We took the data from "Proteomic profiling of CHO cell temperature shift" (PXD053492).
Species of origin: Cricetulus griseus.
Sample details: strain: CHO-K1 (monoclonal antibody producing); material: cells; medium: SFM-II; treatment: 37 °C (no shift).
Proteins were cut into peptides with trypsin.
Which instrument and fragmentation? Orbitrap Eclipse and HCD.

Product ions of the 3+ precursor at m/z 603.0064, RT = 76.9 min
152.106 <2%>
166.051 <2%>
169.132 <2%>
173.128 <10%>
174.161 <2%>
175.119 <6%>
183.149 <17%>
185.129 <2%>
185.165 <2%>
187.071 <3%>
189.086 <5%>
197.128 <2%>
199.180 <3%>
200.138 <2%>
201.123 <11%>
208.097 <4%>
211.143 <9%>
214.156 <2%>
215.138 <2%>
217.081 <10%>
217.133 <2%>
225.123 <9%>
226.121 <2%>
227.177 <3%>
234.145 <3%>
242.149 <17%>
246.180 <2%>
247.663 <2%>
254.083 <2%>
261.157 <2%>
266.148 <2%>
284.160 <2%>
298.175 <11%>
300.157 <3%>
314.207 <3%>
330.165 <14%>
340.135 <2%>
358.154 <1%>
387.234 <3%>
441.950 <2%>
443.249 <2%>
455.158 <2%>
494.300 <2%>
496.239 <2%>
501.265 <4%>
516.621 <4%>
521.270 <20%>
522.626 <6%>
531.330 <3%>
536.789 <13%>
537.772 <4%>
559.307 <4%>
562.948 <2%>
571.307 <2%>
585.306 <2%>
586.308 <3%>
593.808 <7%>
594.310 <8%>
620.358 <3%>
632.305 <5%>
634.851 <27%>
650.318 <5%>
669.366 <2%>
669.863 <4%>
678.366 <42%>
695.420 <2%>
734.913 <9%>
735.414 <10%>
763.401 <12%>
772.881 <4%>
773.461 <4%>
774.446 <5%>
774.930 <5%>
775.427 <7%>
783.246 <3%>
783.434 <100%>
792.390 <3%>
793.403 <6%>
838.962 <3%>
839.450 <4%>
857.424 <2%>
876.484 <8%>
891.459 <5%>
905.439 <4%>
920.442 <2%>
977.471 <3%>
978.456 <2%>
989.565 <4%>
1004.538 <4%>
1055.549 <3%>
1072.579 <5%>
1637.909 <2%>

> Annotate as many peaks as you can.
175.119 → y1
531.330 → y4
773.461 → y6
387.234 → y6(2+)
1072.579 → y9
536.789 → y9(2+)
634.851 → y11(2+)
678.366 → y12(2+)
734.913 → y13(2+)
783.434 → y14(2+)
522.626 → y14(3+)
242.149 → b2
1055.549 → y9-17
669.366 → y12-18(2+)
225.123 → b2-17
214.156 → a2
169.132 → internal-PV-28
173.128 → internal-LS-28
183.149 → internal-PL-28
197.128 → internal-PV
201.123 → internal-LS
211.143 → internal-PL
266.148 → internal-SPV-18
284.160 → internal-SPV
298.175 → internal-PLS
496.239 → internal-PVPSD
735.414 → y13(2+) isotope

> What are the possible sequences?
LQPLSPVPSDIEISRR (0.99)
Likely also present: TDLLLEPYNK, 2+, precursor 603.32. Ions: b2 217.081, y2 261.157, b3 330.165, b4 443.249, y4 521.270, y6 763.401, y7 876.484, y8 989.565